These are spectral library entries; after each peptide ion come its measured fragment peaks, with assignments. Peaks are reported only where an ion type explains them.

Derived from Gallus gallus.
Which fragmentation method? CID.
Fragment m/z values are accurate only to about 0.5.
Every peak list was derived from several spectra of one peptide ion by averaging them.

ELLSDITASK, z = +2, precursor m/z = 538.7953
    m_z=215.10 I=5 ann=a2
    m_z=234.20 I=21 ann=y2
    m_z=243.10 I=8 ann=b2
    m_z=305.30 I=25 ann=y3
    m_z=356.20 I=3 ann=b3
    m_z=406.30 I=79 ann=y4
    m_z=407.30 I=8 ann=y4 iso1
    m_z=408.80 I=2 ann=y8-H2O++
    m_z=417.80 I=41 ann=y8++
    m_z=425.20 I=26 ann=b4-H2O
    m_z=426.20 I=1 ann=b4-H2O iso1
    m_z=519.40 I=32 ann=y5
    m_z=529.90 I=19 ann=precursor-H2O++
    m_z=634.40 I=54 ann=y6
    m_z=635.40 I=6 ann=y6 iso1
    m_z=671.30 I=3 ann=b6
    m_z=703.40 I=6 ann=y7-H2O
    m_z=721.40 I=100 ann=y7
    m_z=722.40 I=11 ann=y7 iso1
    m_z=754.30 I=24 ann=b7-H2O
    m_z=755.30 I=3 ann=b7-H2O iso1
    m_z=834.40 I=35 ann=y8
    m_z=835.40 I=4 ann=y8 iso1
Certainty: high

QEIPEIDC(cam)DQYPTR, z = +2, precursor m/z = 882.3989
    m_z=353.20 I=6 ann=b3-H2O
    m_z=371.20 I=15 ann=b3
    m_z=372.30 I=2 ann=b3 iso1
    m_z=373.30 I=15 ann=y3
    m_z=374.30 I=2 ann=y3 iso1
    m_z=536.30 I=10 ann=y4
    m_z=537.40 I=2 ann=y4 iso1
    m_z=579.30 I=2 ann=b5-H2O
    m_z=580.20 I=3 ann=b5-NH3
    m_z=664.40 I=14 ann=y5
    m_z=665.40 I=4 ann=y5 iso1
    m_z=692.40 I=2 ann=b6-H2O
    m_z=693.30 I=4 ann=b6-NH3
    m_z=697.60 I=100 ann=y11++
    m_z=710.30 I=4 ann=b6
    m_z=754.10 I=19 ann=y12++
    m_z=779.40 I=3 ann=y6
    m_z=807.40 I=7 ann=b7-H2O
    m_z=825.30 I=2 ann=b7
    m_z=873.60 I=27 ann=precursor-H2O++
    m_z=939.40 I=17 ann=y7
    m_z=940.40 I=6 ann=y7 iso1
    m_z=1054.40 I=33 ann=y8
    m_z=1055.40 I=12 ann=y8 iso1
    m_z=1082.40 I=7 ann=b9-H2O
    m_z=1100.40 I=2 ann=b9
    m_z=1167.50 I=12 ann=y9
    m_z=1168.50 I=6 ann=y9 iso1
    m_z=1228.40 I=2 ann=b10
    m_z=1296.60 I=2 ann=y10
    m_z=1374.50 I=11 ann=b11-NH3
    m_z=1393.60 I=75 ann=y11
    m_z=1394.60 I=43 ann=y11 iso1
    m_z=1506.70 I=5 ann=y12
    m_z=1507.70 I=3 ann=y12 iso1
Certainty: high

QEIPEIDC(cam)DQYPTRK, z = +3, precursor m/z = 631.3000
    m_z=240.10 I=4 ann=b2-H2O
    m_z=353.20 I=9 ann=b3-H2O
    m_z=371.20 I=2 ann=b3
    m_z=396.90 I=8 ann=y6++
    m_z=501.40 I=12 ann=y4
    m_z=502.30 I=4 ann=y4 iso1
    m_z=508.20 I=85 ann=y12+++
    m_z=534.50 I=29 ann=y8++
    m_z=579.30 I=5 ann=b5-H2O
    m_z=592.00 I=11 ann=y9++
    m_z=597.30 I=4 ann=b5
    m_z=648.60 I=13 ann=y10++
    m_z=664.50 I=5 ann=y5
    m_z=692.30 I=4 ann=b6-H2O
    m_z=713.10 I=3 ann=y11++
    m_z=761.60 I=100 ann=y12++
    m_z=792.50 I=2 ann=y6
    m_z=807.40 I=9 ann=b7-H2O
    m_z=808.30 I=3 ann=b7-H2O iso1
    m_z=818.10 I=20 ann=y13++
    m_z=1082.40 I=6 ann=b9-H2O
    m_z=1083.40 I=3 ann=b9-H2O iso1
    m_z=1210.50 I=3 ann=b10-H2O
Certainty: high

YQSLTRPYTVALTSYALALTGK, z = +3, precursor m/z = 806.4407
    m_z=305.40 I=39 ann=y3
    m_z=418.40 I=60 ann=y4
    m_z=471.40 I=34 ann=y5-H2O
    m_z=489.50 I=54 ann=y5
    m_z=555.90 I=26 ann=b9++
    m_z=584.50 I=25 ann=y6-H2O
    m_z=602.60 I=63 ann=y6
    m_z=641.00 I=55 ann=b11++
    m_z=673.60 I=67 ann=y7
    m_z=674.60 I=26 ann=y7 iso1
    m_z=697.80 I=62 ann=b12++
    m_z=786.70 I=44 ann=y15++
    m_z=836.50 I=27 ann=y8
    m_z=923.70 I=48 ann=y9
    m_z=924.60 I=29 ann=y9 iso1
    m_z=965.20 I=56 ann=b17++
    m_z=1000.80 I=98 ann=b18++
    m_z=1057.20 I=100 ann=b19++
Certainty: high